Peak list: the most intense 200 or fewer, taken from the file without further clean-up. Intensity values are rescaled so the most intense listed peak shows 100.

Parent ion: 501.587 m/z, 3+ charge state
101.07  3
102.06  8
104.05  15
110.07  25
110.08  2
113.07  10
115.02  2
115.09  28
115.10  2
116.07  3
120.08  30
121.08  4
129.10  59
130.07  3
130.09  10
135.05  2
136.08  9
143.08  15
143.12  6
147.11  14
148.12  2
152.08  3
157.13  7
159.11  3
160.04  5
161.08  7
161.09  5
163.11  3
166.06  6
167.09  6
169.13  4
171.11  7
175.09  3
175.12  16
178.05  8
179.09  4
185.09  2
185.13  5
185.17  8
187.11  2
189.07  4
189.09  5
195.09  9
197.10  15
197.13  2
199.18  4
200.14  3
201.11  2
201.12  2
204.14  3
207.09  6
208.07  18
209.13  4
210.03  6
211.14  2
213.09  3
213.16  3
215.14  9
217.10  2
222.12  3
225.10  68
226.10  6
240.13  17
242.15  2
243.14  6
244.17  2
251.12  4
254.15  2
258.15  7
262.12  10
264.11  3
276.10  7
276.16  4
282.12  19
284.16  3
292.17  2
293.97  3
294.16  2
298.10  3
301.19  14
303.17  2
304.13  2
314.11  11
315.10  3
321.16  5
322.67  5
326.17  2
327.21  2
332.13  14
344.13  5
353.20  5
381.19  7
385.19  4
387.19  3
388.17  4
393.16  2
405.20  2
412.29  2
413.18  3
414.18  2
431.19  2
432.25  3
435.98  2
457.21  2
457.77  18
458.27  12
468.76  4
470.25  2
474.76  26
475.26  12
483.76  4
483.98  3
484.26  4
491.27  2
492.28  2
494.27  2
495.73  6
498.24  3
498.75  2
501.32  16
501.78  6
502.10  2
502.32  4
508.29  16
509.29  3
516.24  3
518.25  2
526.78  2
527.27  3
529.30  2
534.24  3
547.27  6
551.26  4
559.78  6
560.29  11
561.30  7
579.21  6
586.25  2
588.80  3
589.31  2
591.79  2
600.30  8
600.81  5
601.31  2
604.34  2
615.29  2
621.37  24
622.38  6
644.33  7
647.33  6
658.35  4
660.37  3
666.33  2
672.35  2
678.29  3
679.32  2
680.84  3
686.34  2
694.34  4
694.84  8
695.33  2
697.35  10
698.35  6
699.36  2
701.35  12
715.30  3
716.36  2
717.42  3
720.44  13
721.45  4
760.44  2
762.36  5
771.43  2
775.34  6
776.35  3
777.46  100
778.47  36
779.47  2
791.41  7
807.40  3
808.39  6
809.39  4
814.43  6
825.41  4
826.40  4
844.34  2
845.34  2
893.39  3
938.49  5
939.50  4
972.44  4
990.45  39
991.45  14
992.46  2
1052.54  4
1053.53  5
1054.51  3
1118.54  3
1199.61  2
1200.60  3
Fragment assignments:
102.06,E immonium
104.05,M immonium
115.09,a2
129.10,y1-H2O
130.07,y2-NH3^2
130.09,y1-NH3
143.08,b2
147.11,y1
148.12,y1+i
258.15,y2-H2O
276.16,y2
387.19,y3-H2O
388.17,y3-NH3
405.20,y3
495.73,y8^2
516.24,y4-H2O
534.24,y4
551.26,y9-NH3^2
559.78,y9^2
615.29,y10-H2O^2
647.33,y5
680.84,y11^2
716.36,y12^2
762.36,y6
893.39,y7
972.44,y8-H2O
990.45,y8
991.45,y8+i
992.46,y8+2i
1118.54,y9
Rank 1: AALEKPMDLEEEK [0.99]
Modified residues: none; Monoisotopic mass: 1501.7334 Da; Cleavages seen: 11 of 12; Source protein: Calmegin (CLGN, O14967); Residues: 528-540; Species: Homo sapiens; Measured neutral mass: 1501.739 Da; Order not fixed by the main ion series: L3-E4

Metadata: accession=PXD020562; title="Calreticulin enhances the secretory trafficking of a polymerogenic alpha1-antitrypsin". The specimen is from Homo sapiens. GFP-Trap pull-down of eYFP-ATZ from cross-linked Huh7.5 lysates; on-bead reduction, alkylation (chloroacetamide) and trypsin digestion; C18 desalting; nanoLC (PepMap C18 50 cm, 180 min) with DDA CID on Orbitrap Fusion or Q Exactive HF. Sample conditions: strain: Huh7.5; material: hepatoma cells; treatment: transfected with eYFP-ATZ; extract: GFP-Trap pull-down of eYFP-ATZ. Digested with trypsin. Fragmentation was done with HCD.